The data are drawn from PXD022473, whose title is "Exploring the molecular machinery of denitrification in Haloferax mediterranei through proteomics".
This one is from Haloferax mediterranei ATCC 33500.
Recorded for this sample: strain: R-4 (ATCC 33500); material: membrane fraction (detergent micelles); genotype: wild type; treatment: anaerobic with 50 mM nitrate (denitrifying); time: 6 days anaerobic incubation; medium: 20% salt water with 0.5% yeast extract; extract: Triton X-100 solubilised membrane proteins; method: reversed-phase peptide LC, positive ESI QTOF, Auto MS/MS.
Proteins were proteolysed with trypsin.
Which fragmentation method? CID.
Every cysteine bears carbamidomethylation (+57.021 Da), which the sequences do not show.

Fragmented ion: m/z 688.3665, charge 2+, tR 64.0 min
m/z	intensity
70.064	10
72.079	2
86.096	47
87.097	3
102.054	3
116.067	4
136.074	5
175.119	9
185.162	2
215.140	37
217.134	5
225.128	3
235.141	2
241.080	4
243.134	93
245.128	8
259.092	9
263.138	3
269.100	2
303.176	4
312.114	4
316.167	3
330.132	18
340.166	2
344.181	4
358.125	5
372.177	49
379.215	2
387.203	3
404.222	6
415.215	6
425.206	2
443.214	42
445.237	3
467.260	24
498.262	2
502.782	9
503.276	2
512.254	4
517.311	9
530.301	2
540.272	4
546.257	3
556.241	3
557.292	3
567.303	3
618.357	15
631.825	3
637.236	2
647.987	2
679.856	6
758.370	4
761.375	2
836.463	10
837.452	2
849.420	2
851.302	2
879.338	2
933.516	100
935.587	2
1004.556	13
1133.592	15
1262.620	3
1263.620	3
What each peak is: 175.119 = y1 +R, 303.176 = y2 +Q, 404.222 = y3 +T, 517.311 = y4 +L, 618.357 = y5 +T, 836.463 = y7 +FA, 933.516 = y8 +P, 467.260 = y8(2+), 1004.556 = y9 +A, 502.782 = y9(2+), 1133.592 = y10 +E, 567.303 = y10(2+), 1262.620 = y11 +E, 631.825 = y11(2+), 243.134 = b2 +IE, 372.177 = b3 +E, 443.214 = b4 +A, 540.272 = b5 +P, 758.370 = b7 +FA, 387.203 = y3-NH3, 425.206 = b4-H2O, 215.140 = a2, 344.181 = a3, 679.856 = prec-NH3(2+), 217.134 = int PF-CO, 241.080 = int EE-H2O, 245.128 = int PF, 259.092 = int EE, 316.167 = int APF, 330.132 = int EEA, 530.301 = int PFATL, 70.064 = Imm-P, 86.096 = Imm-L/I, 102.054 = Imm-E, 1263.620 = y11 M+1
Suggested sequence: IEEAPFATLTQR 99%
Formula: C61H98N16O20
Precursor mass error: +3.0 ppm
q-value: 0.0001
From protein: ABC transporter substrate-binding protein (dppA, I3R0P6)
Protein positions: 469-480
Observed mass: 1374.718 Da
Stretches of unproven order: F6-A7